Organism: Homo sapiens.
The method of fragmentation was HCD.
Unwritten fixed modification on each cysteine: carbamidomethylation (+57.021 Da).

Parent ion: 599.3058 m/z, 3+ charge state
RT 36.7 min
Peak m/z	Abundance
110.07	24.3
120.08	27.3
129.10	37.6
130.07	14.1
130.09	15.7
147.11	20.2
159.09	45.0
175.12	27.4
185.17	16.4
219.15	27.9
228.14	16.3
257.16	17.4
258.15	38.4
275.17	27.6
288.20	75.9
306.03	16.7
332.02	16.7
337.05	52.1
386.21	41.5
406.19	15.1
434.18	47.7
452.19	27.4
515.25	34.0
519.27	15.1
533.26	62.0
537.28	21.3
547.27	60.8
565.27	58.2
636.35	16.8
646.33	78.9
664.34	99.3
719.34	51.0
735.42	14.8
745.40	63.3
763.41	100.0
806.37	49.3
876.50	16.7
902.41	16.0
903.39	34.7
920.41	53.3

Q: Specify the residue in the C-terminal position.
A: Lysine, symbol K.

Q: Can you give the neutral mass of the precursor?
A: 1794.896 Da, i.e. (m/z − 1.00728) × 3.

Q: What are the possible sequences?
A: ENAHLVVINSWEEQK
P(correct): 0.99

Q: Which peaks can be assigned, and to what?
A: b7 at 763.41, b6 at 664.34, b6-H2O at 646.33, b7-H2O at 745.40, y4 at 533.26, b5-H2O at 547.27, b5 at 565.27, y7 at 920.41, y5 at 719.34, y6 at 806.37, b4-H2O at 434.18, immonium W at 159.09, y3-H2O at 386.21, y2-NH3 at 258.15, y1-H2O at 129.10, y7-NH3 at 903.39, y4-H2O at 515.25, y2 at 275.17, b4 at 452.19, immonium H at 110.07, a5 at 537.28, y1 at 147.11, y2-H2O at 257.16, a6 at 636.35, b8 at 876.50, int IN at 228.14, y7-H2O at 902.41, y1-NH3 at 130.09, a7 at 735.42

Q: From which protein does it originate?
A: Asialoglycoprotein receptor 2 (ASGR2, P07307), residues 208 to 222.

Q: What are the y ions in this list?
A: y1, y2, y4, y5, y6 and y7.

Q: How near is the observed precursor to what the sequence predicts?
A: Compared with the calculated m/z (599.3040), the error amounts to +3.1 ppm.